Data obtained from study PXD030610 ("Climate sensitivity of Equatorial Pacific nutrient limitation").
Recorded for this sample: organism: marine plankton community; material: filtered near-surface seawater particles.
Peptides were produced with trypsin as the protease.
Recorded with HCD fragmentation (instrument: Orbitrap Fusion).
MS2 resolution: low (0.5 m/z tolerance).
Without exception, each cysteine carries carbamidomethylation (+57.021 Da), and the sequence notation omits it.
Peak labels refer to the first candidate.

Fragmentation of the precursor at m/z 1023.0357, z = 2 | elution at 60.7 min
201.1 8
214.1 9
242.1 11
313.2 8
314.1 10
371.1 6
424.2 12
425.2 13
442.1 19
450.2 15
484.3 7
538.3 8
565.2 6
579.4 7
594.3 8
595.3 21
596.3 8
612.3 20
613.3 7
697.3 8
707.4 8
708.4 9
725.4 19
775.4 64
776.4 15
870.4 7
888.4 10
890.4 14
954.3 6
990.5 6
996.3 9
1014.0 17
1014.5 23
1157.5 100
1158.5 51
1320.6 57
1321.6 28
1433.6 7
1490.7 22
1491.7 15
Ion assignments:
  214.1 a2
  242.1 b2
  313.2 b3
  424.2 b4-H2O
  425.2 b4-NH3
  442.1 b4
  450.2 y4
  538.3 b5-NH3
  565.2 y5
  579.4 y11++
  594.3 b6-H2O
  595.3 b6-NH3
  596.3 b6-NH3 13C
  612.3 b6
  613.3 b6 13C
  697.3 a7
  707.4 b7-H2O
  708.4 b7-NH3
  725.4 b7
  775.4 y7
  776.4 y7 13C
  870.4 b8-H2O
  888.4 b8
  890.4 y8
  1014.0 parent-H2O++
  1157.5 y11
  1158.5 y11 13C
  1320.6 y12
  1321.6 y12 13C
  1433.6 y13
  1490.7 y14
  1491.7 y14 13C
Assignment: QIAELGIYPAVDPLDSTSR
Reliability: 60%
Runners-up: QIAEIGIYPAVDPLDSTSR, probability 35%
I/L variants: identical fragment masses.